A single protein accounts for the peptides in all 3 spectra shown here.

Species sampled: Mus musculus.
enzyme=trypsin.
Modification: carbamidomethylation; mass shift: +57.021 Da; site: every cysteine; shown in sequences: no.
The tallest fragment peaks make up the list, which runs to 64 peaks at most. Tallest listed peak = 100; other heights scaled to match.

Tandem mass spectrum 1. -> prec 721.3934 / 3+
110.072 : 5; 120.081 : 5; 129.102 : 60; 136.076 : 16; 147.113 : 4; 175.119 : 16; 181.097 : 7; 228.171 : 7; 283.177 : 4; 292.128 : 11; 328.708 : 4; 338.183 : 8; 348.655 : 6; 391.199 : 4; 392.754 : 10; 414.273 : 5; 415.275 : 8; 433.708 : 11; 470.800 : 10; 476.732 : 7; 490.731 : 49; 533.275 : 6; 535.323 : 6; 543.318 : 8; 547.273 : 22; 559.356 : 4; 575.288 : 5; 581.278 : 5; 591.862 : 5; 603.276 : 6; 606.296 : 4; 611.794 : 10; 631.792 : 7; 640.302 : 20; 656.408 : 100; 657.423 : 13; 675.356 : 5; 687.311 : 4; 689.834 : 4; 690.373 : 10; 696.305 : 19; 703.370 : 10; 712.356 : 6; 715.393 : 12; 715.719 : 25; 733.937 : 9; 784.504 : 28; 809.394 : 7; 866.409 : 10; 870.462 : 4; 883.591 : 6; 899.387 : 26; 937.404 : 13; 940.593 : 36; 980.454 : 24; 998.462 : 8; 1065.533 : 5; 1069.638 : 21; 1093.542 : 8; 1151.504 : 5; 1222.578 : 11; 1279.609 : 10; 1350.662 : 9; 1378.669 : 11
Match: RSHAEDLGNLEGVKPAVLTR
Confidence: 99%
Assignments:
mz,ion
110.07,imm H
175.12,y1
228.17,int VK
328.71,y6^2
348.66,b6^2
392.75,y7^2
433.71,b8^2
470.80,y9^2
490.73,b9^2
535.32,y10^2
547.27,b10^2
559.36,y5
581.28,b5
591.86,y11^2
603.28,b11-NH3^2
611.79,b11^2
631.79,b12-NH3^2
640.30,b12^2
656.41,y6
689.83,b13^2
696.31,b6
715.39,parent-H2O^3
715.72,parent-NH3^3
733.94,y14^2
784.50,y7
809.39,b7
866.41,b8
940.59,y9
980.45,b9
1069.64,y10
1093.54,b10
1222.58,b11
1279.61,b12
1378.67,b13

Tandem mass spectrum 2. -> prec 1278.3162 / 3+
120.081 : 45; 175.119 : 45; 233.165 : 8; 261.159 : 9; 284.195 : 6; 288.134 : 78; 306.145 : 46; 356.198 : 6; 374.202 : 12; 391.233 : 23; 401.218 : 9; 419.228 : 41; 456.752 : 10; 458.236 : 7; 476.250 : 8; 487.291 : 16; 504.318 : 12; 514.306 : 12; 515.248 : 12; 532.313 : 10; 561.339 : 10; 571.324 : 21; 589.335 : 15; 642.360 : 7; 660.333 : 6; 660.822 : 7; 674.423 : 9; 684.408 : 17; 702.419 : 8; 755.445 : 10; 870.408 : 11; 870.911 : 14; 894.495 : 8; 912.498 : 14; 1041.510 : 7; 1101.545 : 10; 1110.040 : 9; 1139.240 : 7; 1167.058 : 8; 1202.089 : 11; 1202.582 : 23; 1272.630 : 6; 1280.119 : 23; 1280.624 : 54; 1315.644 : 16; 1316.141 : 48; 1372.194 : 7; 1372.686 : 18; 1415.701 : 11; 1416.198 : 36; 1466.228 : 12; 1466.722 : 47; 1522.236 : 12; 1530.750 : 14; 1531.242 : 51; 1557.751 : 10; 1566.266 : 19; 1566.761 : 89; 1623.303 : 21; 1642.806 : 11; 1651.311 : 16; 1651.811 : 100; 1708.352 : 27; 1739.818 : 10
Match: GTFLLGLAETSLAGVANHLLDCFIYEDQIRPQDR
Confidence: 99%
Assignments:
mz,ion
120.08,imm F
175.12,y1
233.17,int FL-CO
261.16,int FL
284.20,int LLG
288.13,b3-H2O
306.15,b3
391.23,a4
401.22,b4-H2O
419.23,b4
456.75,y7^2
504.32,a5
514.31,b5-H2O
532.31,b5
561.34,a6
571.32,b6-H2O
589.34,b6
674.42,a7
684.41,b7-H2O
702.42,b7
755.45,b8-H2O
870.41,y13^2
870.91,y13^2 M+1
894.50,y7-H2O
912.50,y7
1202.09,y19^2
1202.58,y19^2 M+1
1272.63,parent-NH3^3
1280.12,y21^2
1280.62,y21^2 M+1
1315.64,y22^2
1316.14,y22^2 M+1
1372.19,y23^2
1372.69,y23^2 M+1
1415.70,y24^2
1416.20,y24^2 M+1
1466.23,y25^2
1522.24,y26-NH3^2
1530.75,y26^2
1557.75,y27-NH3^2
1566.27,y27^2
1642.81,y29-NH3^2
1651.31,y29^2
1708.35,b31^2
1739.82,y13

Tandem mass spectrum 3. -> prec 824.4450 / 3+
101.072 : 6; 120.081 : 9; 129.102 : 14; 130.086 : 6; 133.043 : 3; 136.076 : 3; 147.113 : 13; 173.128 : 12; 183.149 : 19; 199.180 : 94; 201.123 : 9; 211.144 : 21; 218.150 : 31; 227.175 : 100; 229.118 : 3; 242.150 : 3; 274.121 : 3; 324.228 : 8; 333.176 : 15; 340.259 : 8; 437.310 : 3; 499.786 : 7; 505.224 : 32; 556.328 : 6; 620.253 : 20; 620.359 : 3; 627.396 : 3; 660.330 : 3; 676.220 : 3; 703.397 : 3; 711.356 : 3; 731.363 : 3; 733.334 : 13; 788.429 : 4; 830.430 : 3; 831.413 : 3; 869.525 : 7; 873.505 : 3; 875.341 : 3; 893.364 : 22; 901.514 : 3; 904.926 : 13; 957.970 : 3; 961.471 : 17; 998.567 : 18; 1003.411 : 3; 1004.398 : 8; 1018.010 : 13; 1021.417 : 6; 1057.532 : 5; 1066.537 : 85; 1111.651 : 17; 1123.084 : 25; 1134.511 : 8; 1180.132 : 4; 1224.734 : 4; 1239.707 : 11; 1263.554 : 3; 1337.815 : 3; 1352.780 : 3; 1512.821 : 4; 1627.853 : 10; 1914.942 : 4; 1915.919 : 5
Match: LILPLIFRELELQCLDGDDAK
Confidence: 99%
Assignments:
mz,ion
101.07,imm Q
120.08,imm F
129.10,y1-H2O
130.09,y1-NH3
133.04,imm C(cam)
147.11,y1
183.15,int LP-CO
199.18,a2
201.12,y2-NH3
211.14,int LP
218.15,y2
227.18,b2
229.12,int LD
242.15,int LQ
274.12,int CL
324.23,int ILP
333.18,y3
340.26,b3
437.31,b4
505.22,y5
620.25,y6
627.40,int PLIFR
711.36,y18^3
733.33,y7
893.36,y8
904.93,y15^2
961.47,y16^2
1003.41,y9-H2O
1004.40,y9-NH3
1018.01,y17^2
1021.42,y9
1057.53,y18-H2O^2
1066.54,y18^2
1123.08,y19^2
1134.51,y10
1263.55,y11
1337.82,b11

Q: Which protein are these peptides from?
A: Band 3 anion transport protein (Slc4a1, P04919).

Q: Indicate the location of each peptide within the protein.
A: GTFLLGLAETSLAGVANHLLDCFIYEDQIRPQDR (131-164), RSHAEDLGNLEGVKPAVLTR (175-194), LILPLIFRELELQCLDGDDAK (890-910).

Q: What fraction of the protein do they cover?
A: The peptides cover 75 of the 929 residues, i.e. 8%.